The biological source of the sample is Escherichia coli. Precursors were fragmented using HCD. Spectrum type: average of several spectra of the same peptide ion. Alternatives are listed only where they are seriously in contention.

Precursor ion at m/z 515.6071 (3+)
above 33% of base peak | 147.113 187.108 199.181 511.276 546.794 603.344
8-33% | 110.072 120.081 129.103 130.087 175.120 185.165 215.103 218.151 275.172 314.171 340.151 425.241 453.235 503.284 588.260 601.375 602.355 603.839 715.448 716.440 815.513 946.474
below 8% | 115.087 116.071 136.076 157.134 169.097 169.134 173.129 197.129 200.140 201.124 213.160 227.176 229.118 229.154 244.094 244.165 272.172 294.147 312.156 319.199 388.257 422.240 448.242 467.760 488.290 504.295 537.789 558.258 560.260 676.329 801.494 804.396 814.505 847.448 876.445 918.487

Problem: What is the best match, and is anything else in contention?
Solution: E(pyro)DLLASGRGELFGAK [99%]

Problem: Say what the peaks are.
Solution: y1 (147.113), y2 (218.151), y3 (275.172), y4 (422.240), y9 2+ (467.760), y10 2+ (511.276), y11 2+ (546.794), b3 (340.151), b4 (453.235), y1-H2O (129.103), y1-NH3 (130.087), y2-H2O (200.140), y2-NH3 (201.124), y11-H2O 2+ (537.789), a3 (312.156), a4 (425.241), int LL-CO (199.181), int LL (227.176), int DL (229.118), F immonium (120.081)

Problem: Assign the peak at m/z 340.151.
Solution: The m/z 340.151 peak is b3, meaning the first 3 residues (EDL), charge 1+.

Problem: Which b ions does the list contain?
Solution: b3 and b4.